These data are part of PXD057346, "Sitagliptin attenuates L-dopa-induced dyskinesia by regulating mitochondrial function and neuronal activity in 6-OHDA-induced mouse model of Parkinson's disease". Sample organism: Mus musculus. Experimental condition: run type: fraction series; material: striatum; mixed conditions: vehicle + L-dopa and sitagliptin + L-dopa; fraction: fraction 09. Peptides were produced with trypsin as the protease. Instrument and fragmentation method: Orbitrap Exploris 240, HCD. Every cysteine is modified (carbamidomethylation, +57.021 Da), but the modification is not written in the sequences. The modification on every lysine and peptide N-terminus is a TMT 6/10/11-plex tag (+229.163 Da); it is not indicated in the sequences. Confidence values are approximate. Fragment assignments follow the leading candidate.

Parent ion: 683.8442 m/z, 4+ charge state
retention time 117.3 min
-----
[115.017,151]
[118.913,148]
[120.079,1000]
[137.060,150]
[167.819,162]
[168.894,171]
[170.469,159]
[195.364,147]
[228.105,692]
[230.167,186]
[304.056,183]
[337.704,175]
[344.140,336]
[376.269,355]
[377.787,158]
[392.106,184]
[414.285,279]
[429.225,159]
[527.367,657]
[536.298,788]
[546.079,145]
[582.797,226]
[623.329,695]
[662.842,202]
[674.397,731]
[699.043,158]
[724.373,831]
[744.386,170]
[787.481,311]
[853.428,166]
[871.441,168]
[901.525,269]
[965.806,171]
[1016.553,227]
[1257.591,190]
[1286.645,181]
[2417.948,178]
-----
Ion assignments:
y1 +K 376.269
y2 +C 536.298
y3 +S 623.329
y4 +T 724.373
y5 +F 871.441
b2 +LA 414.285
b3 +L 527.367
b4 +M[Oxidation] 674.397
b5 +L 787.481
b6 +N 901.525
b7 +D 1016.553
y5-H2O 853.428
VED internal 344.140
DM[Oxidation]E internal 392.106
imm F 120.079
intact tag 230.167
Proposed peptide: LALM[Oxidation]LNDM[Oxidation]ELVEDIFTSCK
Certainty: 99%
Modified residues: oxidation on M4 and oxidation on M8
Calculated mass: 2731.3888 Da
Error: -15.0 ppm
Backbone bonds with an ion: 11 of 18
Protein's organism: Mus musculus
Observed mass: 2731.348 Da